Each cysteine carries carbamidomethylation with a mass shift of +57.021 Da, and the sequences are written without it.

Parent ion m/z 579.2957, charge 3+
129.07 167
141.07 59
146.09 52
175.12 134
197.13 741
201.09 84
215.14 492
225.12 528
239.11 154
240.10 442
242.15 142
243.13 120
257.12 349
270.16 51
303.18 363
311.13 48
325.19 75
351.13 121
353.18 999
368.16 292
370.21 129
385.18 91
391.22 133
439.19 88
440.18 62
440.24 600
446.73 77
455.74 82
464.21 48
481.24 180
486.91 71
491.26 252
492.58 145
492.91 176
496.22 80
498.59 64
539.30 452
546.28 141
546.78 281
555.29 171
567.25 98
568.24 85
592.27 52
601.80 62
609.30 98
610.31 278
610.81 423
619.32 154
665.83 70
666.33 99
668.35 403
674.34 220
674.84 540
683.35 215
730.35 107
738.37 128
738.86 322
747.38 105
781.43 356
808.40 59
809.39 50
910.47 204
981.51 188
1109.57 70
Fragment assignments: 353.18 b3-H2O+, 440.24 y3+, 674.84 y11-NH3++, 225.12 b2-H2O+, 215.14 a2+, 539.30 y4+, 610.81 y10-NH3++, 668.35 y5+, 303.18 y2+, 781.43 y6+, 257.12 internal QQ, 738.86 y12-NH3++, 546.78 y9-NH3++, 610.31 y10-H2O++, 491.26 y8++, 674.34 y11-H2O++, 683.35 y11++, 910.47 y7+, 981.51 y8+, 481.24 b4-H2O+, 555.29 y9++, 619.32 y10++, 242.15 internal LQ, 546.28 y9-H2O++, 175.12 y1+, 391.22 y6++, 370.21 internal LQQ, 738.37 y12-H2O++, 243.13 b2+, 747.38 y12++, 609.30 b5-H2O+, 385.18 internal QQQ, 201.09 internal AE, 455.74 y7++, 446.73 y7-H2O++, 1109.57 y9+, 498.59 y12+++, 808.40 b7-H2O+, 270.16 y4++
Match: Q[Deamidated]LQQQQAELEVHQR, 0.80; or QLQQQQAELEVHQR picked at isotope +1, 0.10
Protein: Aryl hydrocarbon receptor nuclear translocator 2 (ARNT2, Q9HBZ2) | Residues: 440-453 | Organism: Homo sapiens | Measured neutral mass: 1734.865 Da

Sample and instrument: The sample originates from Homo sapiens. Digestion was done with trypsin. For these spectra the fragmentation method was HCD.